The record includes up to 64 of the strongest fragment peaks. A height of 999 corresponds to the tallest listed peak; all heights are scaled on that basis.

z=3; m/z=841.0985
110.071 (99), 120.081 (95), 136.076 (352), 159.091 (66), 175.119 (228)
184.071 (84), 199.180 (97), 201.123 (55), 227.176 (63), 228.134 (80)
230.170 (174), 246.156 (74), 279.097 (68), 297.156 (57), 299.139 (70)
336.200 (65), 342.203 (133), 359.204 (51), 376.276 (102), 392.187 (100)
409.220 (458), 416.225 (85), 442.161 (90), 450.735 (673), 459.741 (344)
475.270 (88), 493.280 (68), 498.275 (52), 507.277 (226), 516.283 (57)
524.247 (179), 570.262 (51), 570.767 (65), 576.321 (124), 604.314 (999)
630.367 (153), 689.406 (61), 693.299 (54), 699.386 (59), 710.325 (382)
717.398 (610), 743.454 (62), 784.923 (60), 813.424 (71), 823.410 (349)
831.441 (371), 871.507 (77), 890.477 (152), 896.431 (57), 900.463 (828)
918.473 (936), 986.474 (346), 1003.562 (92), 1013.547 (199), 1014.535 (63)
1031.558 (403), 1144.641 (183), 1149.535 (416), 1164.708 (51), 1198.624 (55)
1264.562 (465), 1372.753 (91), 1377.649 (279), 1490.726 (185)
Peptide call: [TMT6plex]-TSGEINSILLDYYLWDYAR (confidence 0.99)
Modifications: a TMT 6/10/11-plex tag on the N-terminus; Formula: C114[13C]4H174N25[15N]O35; Theoretical neutral mass: 2520.2739 Da; Share of listed intensity explained: 78%; Taxon: Felis catus; Observed mass: 2520.274 Da
Identified fragments:
110.071 (99) [n/a], 120.081 (95) [n/a], 136.076 (352) [Y immonium], 159.091 (66) [W immonium], 175.119 (228) [y1]
184.071 (84) [n/a], 199.180 (97) [int IL-CO], 201.123 (55) [int SI], 227.176 (63) [int IL], 228.134 (80) [int IN]
230.170 (174) [tag ion], 246.156 (74) [y2], 279.097 (68) [int DY], 297.156 (57) [n/a], 299.139 (70) [n/a]
336.200 (65) [n/a], 342.203 (133) [int LLD], 359.204 (51) [n/a], 376.276 (102) [n/a], 392.187 (100) [n/a]
409.220 (458) [y3], 416.225 (85) [n/a], 442.161 (90) [int DYY], 450.735 (673) [n/a], 459.741 (344) [n/a]
475.270 (88) [b3], 493.280 (68) [n/a], 498.275 (52) [n/a], 507.277 (226) [n/a], 516.283 (57) [n/a]
524.247 (179) [y4], 570.262 (51) [n/a], 570.767 (65) [n/a], 576.321 (124) [a4], 604.314 (999) [b4]
630.367 (153) [n/a], 689.406 (61) [a5], 693.299 (54) [y5-NH3], 699.386 (59) [b5-H2O], 710.325 (382) [y5]
717.398 (610) [b5], 743.454 (62) [n/a], 784.923 (60) [n/a], 813.424 (71) [b6-H2O], 823.410 (349) [y6]
831.441 (371) [b6], 871.507 (77) [n/a], 890.477 (152) [a7], 896.431 (57) [n/a], 900.463 (828) [b7-H2O]
918.473 (936) [b7], 986.474 (346) [y7], 1003.562 (92) [a8], 1013.547 (199) [b8-H2O], 1014.535 (63) [b8-NH3]
1031.558 (403) [b8], 1144.641 (183) [b9], 1149.535 (416) [y8], 1164.708 (51) [n/a], 1198.624 (55) [n/a]
1264.562 (465) [y9], 1372.753 (91) [b11], 1377.649 (279) [y10], 1490.726 (185) [y11]

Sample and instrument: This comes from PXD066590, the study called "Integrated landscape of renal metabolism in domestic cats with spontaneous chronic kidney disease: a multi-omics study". Organism: Felis catus. Sample details: material: kidney medulla. Enzyme used for proteolysis: trypsin. Instrument | Orbitrap Fusion Lumos.